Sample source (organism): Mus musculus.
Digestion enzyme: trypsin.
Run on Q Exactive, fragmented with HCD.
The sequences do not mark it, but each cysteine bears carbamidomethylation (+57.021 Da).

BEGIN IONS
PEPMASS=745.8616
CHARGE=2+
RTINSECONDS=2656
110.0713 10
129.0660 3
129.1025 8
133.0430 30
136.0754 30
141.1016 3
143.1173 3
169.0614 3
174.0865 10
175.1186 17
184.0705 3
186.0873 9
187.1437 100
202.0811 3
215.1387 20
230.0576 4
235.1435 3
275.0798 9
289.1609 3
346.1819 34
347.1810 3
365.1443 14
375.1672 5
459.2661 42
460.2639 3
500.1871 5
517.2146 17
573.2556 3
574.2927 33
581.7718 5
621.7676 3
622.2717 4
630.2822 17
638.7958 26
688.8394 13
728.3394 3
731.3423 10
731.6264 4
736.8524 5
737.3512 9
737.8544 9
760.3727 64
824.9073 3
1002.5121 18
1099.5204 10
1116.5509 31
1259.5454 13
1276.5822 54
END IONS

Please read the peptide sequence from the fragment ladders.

Precursor m/z 745.8616 at 2+ works out to 1489.709 Da neutral mass.

With water plus a proton (19.018) as the starting point, the y ladder from the C-terminus reads:
y1 175.1186: +156.1008 = R
y2 289.1609: +114.0423 = N
y3 346.1819: +57.0210 = G
y4 459.2661: +113.0842 = L/I
y5 574.2927: +115.0266 = D
y6 760.3727: +186.0800 = W
y 1002.5121: +242.1394 = a gap that may be E + L/I, or K + N (this step gives no order)
y 1116.5509: +114.0388 = N
y 1276.5822: +160.0313 = C(+57.02)
Taking the last y ion from MH+ leaves 214.13 = a gap that may be L/I + T (this step gives no order)

b ladder from the N-terminus, baseline proton = 1.007:
b2 215.1387: +214.1314 = a gap that may be L/I + T (this step gives no order)
b3 375.1672: +160.0285 = C(+57.02)
b 731.3423: +356.1751 = a gap of unknown composition

Partial sequence: {214.1314}CN{242.1394}WDLGNR. Read L as L or I.

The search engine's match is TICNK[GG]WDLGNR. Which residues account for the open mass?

The gap of 214.1314 is TI, calculated 214.132.
The gap of 242.1394 is K[GG], calculated 242.138.
Calculated mass 1489.710 Da; observed 1489.709 Da.

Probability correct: 0.99
Matched peaks: 133.0430 is Imm-C(cam); 175.1186 is y1; 187.1437 is a2; 215.1387 is b2; 275.0798 is int CN; 289.1609 is y2; 346.1819 is y3; 375.1672 is b3; 459.2661 is y4; 517.2146 is int CNK[GG]; 574.2927 is y5; 630.2822 is y9-NH3++; 638.7958 is y9++; 731.3423 is b5; 736.8524 is parent-H2O++; 737.3512 is parent-NH3++; 737.8544 is parent-NH3++ iso1; 760.3727 is y6; 1002.5121 is y7; 1099.5204 is y8-NH3; 1116.5509 is y8; 1259.5454 is y9-NH3; 1276.5822 is y9